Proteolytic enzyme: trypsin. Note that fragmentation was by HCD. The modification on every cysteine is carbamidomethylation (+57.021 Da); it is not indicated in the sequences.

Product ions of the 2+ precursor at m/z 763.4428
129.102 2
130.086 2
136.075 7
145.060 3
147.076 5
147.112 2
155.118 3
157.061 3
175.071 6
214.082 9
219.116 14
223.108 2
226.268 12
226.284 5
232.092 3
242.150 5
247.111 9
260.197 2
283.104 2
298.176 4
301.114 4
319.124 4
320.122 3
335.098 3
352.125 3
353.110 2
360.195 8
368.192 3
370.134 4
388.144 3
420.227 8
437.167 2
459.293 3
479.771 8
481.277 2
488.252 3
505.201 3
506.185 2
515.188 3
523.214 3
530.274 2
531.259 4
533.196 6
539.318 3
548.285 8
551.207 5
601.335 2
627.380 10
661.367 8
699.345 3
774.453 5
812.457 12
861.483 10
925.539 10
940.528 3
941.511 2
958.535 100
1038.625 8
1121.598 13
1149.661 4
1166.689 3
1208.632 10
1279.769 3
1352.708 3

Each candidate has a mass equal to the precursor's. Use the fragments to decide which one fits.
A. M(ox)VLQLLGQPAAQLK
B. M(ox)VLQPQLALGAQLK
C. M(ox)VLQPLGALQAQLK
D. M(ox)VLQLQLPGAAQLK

A; M(ox)VLQLLGQPAAQLK. A count of matched b and y ions gives 13 for A, 9 for B, 9 for C and 11 for D.

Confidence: very strong
Matched peaks: 129.102 is y_1-H2O, 130.086 is y_1-NH3, 147.112 is y_1, 219.116 is a_2, 247.111 is b_2, 260.197 is y_2, 360.195 is b_3, 368.192 is internal QPAA, 459.293 is y_4, 481.277 is internal PAAQL, 488.252 is b_4, 601.335 is b_5, 627.380 is y_6, 812.457 is y_8, 925.539 is y_9, 1038.625 is y_10, 1121.598 is b_11-NH3, 1149.661 is y_11-NH3, 1166.689 is y_11, 1279.769 is y_12